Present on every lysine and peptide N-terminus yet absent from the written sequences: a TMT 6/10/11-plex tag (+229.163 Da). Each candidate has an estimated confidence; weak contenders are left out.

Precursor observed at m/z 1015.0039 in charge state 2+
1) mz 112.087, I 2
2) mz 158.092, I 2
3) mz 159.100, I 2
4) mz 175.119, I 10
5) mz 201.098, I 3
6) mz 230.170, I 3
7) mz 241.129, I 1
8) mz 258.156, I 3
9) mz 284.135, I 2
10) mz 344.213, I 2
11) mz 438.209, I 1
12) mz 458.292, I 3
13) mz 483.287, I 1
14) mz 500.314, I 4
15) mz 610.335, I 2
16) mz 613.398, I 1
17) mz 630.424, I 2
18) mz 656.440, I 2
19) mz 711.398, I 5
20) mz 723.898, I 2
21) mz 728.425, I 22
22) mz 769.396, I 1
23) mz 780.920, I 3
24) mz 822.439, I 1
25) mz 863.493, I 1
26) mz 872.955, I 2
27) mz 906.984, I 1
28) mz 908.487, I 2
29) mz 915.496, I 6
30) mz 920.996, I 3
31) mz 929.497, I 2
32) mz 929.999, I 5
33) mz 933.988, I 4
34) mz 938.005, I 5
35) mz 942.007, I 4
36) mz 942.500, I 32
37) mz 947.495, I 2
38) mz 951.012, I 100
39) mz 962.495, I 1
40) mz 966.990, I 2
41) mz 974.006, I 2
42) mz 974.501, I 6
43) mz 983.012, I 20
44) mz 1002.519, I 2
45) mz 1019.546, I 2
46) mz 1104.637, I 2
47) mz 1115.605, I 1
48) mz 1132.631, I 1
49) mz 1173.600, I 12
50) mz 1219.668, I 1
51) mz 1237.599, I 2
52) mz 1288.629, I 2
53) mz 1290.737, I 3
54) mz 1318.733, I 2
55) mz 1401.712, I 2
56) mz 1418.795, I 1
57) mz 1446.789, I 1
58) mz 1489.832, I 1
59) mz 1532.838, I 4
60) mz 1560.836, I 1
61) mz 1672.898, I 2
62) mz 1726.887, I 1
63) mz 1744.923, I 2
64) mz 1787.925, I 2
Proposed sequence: NRLDYQISVQNM(ox)M(ox)R
P(correct): 99%
Modifications: oxidation on M12 and oxidation on M13 | Formula: C81[13C]4H142N25[15N]O27S2 | Share of listed intensity explained: 33% | Backbone bonds with an ion: 11 of 13 | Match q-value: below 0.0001 | Observed mass: 2027.993 Da
Identified fragments: 175.119 [y1], 344.213 [b1], 500.314 [b2], 613.398 [b3], 728.425 [b4], 1019.546 [b6], 1132.631 [b7], 1219.668 [b8], 610.335 [b8++], 1318.733 [b9], 1446.789 [b10], 723.898 [b10++], 1560.836 [b11], 780.920 [b11++], 158.092 [y1-NH3], 258.156 [y2-CH4SO], 1237.599 [y10-CH4SO], 483.287 [b2-NH3], 711.398 [b4-NH3], 1002.519 [b6-NH3], 1115.605 [b7-NH3], 1104.637 [a7], 1290.737 [a9], 1418.795 [a10], 1532.838 [a11], 983.012 [parent-CH4SO++], 112.087 [imm(R-NH3)], 230.170 [tag ion]

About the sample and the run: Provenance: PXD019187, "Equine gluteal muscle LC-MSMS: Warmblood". This sample is of Equus caballus origin. Snap-frozen gluteal muscle in RIPA buffer; FASP trypsin digest; C18 desalting; TMT10 labelling, pooled; OFFGEL fractionation into 12 fractions; EASY-nLC 1200 C18 nano-LC; Q Exactive HF-X, top 20 HCD. Conditions of this sample: strain: Warmblood; material: gluteus medius muscle; mixed groups: myofibrillar myopathy and control horses in one TMT10 set; extract: RIPA buffer protein extract, tryptic peptides. Proteins were subjected to digestion with trypsin.